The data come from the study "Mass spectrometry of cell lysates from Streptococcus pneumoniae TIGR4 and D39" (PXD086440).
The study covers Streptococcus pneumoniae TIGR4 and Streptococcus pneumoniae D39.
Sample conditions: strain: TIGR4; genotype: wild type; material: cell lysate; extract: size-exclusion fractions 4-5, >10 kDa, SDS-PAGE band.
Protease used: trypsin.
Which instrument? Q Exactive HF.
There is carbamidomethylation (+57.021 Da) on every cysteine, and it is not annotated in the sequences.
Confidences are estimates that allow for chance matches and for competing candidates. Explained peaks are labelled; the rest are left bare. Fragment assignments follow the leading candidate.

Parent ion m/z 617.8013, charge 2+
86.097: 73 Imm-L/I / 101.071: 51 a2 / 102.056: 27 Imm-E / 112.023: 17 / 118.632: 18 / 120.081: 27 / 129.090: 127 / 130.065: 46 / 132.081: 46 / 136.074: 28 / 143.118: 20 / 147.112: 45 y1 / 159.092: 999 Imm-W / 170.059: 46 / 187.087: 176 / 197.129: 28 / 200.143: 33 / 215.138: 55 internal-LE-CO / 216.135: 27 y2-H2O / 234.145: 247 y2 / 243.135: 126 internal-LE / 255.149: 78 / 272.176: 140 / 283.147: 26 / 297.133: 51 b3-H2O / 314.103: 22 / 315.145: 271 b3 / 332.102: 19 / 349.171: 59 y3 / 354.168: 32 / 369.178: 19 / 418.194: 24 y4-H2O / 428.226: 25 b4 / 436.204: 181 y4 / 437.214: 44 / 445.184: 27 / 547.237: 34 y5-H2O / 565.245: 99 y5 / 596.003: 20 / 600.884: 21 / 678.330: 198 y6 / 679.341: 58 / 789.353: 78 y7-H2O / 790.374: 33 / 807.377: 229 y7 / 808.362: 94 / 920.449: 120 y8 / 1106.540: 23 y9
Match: GAWLELESDSK
Match confidence: 0.99
PTMs: none
Matched intensity: 71%
Protein's organism: Streptococcus pneumoniae
Measured neutral mass: 1233.588 Da
Order taken from the database: G1-A2